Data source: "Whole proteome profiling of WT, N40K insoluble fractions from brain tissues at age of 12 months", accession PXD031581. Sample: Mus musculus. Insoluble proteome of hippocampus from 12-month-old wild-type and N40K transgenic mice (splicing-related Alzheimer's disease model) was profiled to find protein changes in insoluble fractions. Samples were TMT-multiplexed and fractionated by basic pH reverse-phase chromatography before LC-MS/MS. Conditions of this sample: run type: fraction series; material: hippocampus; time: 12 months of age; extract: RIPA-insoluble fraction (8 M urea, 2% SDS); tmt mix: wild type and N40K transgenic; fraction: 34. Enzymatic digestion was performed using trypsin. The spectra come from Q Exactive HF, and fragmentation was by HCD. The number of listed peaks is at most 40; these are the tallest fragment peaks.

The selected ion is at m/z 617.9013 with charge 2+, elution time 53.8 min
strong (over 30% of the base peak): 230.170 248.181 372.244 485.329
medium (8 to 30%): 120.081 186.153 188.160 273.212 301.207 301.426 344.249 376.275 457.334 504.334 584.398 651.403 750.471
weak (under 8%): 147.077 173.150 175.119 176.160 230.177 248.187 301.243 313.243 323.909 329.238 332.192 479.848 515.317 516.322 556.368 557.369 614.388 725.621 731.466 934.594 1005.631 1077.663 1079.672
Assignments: y1 376.275 | y2 504.334 | y3 651.403 | y4 750.471 | y6 934.594 | b1 301.207 | b2 372.244 | b3 485.329 | b4 584.398 | b5 731.466 | a1 273.212 | a2 344.249 | a3 457.334 | F immonium 120.081 | whole tag 230.170
Rank 1: (tmt)-AAIVFQK(tmt)
Confidence: 0.65
Not ruled out: (tmt)-AALVFQK(tmt) (confidence 0.30)
Mass alone cannot separate the I and L versions.
Measured neutral mass: 1233.788 Da